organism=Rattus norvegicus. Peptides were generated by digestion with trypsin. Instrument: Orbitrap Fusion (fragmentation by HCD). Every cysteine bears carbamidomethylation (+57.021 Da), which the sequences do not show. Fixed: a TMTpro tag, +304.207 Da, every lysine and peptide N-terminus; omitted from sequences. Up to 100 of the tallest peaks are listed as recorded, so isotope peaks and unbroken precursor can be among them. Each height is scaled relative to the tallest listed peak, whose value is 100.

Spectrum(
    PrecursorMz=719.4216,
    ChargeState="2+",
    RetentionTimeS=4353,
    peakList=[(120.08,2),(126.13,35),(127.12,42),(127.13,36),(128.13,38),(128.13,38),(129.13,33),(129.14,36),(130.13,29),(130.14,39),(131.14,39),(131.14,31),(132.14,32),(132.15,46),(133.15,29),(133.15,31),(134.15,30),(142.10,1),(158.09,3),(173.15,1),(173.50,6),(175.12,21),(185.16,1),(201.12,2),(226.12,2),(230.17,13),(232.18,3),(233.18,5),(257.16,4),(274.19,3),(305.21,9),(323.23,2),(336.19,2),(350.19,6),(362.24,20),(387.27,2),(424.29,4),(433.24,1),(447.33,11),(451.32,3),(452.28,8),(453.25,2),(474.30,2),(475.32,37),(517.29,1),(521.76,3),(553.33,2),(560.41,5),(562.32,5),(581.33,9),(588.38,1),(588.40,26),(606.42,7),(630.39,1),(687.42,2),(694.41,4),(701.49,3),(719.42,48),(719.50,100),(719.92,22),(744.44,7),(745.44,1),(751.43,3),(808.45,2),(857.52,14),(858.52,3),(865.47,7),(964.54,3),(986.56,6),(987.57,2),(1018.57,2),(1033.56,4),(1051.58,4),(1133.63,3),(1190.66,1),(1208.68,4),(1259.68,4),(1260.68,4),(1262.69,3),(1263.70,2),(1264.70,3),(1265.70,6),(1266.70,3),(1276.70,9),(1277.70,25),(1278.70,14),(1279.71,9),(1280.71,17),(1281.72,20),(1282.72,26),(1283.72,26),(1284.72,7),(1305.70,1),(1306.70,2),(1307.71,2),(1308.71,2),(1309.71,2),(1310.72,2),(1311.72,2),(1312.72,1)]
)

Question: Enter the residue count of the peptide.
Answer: 11 residues.

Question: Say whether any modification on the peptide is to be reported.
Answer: None to report.

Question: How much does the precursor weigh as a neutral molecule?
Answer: 1436.829 Da, found by subtracting 1.00728 from the m/z and multiplying the difference by 2.

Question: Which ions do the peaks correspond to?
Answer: 175.12 = y1 +R, 274.19 = y2 +V, 387.27 = y3 +I, 474.30 = y4 +S, 630.39 = y6 +GV, 687.42 = y7 +G, 744.44 = y8 +G, 857.52 = y9 +L, 986.56 = y10 +E, 452.28 = b1 +F, 581.33 = b2 +E, 694.41 = b3 +L, 751.43 = b4 +G, 808.45 = b5 +G, 865.47 = b6 +G, 964.54 = b7 +V, 1051.58 = b8 +S, 158.09 = y1-NH3, 257.16 = y2-NH3, 1033.56 = b8-H2O, 424.29 = a1, 553.33 = a2, 719.42 = parent++, 120.08 = Imm-F, 305.21 = intact tag, 126.13 = tag reporter, 127.12 = tag reporter, 127.13 = tag reporter, 128.13 = tag reporter, 128.13 = tag reporter, 129.13 = tag reporter, 129.14 = tag reporter, 130.13 = tag reporter, 130.14 = tag reporter, 131.14 = tag reporter, 131.14 = tag reporter, 132.14 = tag reporter, 132.15 = tag reporter, 133.15 = tag reporter, 133.15 = tag reporter, 134.15 = tag reporter, 719.92 = parent++ isotope, 745.44 = y8 isotope, 858.52 = y9 isotope, 987.57 = y10 isotope

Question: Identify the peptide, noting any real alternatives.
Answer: FELGGGVSIVR (confidence 0.99)

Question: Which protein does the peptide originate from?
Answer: Elongator complex protein 3 (Elp3, D4ACM1), residues 470 to 480 (other genes whose proteins hold it: 1).

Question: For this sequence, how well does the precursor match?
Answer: That is an error of -1.8 ppm, since the calculated m/z is 719.4229.

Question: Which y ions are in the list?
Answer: y1, y2, y3, y4, y6, y7, y8, y9 and y10.

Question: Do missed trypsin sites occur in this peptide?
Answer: None were missed.